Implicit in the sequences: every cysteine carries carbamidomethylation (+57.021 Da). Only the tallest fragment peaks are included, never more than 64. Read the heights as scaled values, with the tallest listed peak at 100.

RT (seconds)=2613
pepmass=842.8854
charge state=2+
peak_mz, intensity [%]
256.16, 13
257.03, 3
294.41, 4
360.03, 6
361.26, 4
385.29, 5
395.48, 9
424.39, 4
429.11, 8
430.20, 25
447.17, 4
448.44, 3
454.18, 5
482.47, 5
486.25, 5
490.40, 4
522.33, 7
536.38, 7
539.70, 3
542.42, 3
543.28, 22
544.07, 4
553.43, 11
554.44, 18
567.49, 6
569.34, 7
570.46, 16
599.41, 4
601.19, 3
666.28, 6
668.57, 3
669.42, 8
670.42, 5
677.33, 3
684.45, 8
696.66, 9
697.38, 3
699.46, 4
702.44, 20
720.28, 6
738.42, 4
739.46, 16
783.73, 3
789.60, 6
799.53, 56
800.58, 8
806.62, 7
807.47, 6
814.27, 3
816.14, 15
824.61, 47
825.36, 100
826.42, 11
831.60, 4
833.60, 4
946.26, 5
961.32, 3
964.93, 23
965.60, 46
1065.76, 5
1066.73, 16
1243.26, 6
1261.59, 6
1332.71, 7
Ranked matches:
1) ETDGSETPEPFAAEAK(+6.02), 90%
Molecular formula: C65[13C]6H107N17O30; Theoretical neutral mass: 1683.7571 Da; Bonds covered: 6 of 15; Protein: Staphylococcal nuclease domain-containing protein 1 (Snd1, Q78PY7); Location: 234-249; Observed mass: 1683.756 Da; Residues the ladder does not order: E1-S5, P8-E9, P10-A12, E14-K16
Peaks accounted for:
799.53,b8-H2O
965.60,y9
702.44,b7-H2O
739.46,y7
1066.73,y10
800.58,b8-H2O M+1
1332.71,b13
720.28,b7
1261.59,b12
946.26,b9
385.29,b4-H2O
490.40,b5
424.39,y4
601.19,b6-H2O

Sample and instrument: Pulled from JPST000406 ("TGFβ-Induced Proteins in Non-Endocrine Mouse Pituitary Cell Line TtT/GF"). The sample was taken from Mus musculus. The sample was digested using trypsin. Instrument for these spectra: LTQ Orbitrap. Fragment tolerance: 0.5 m/z.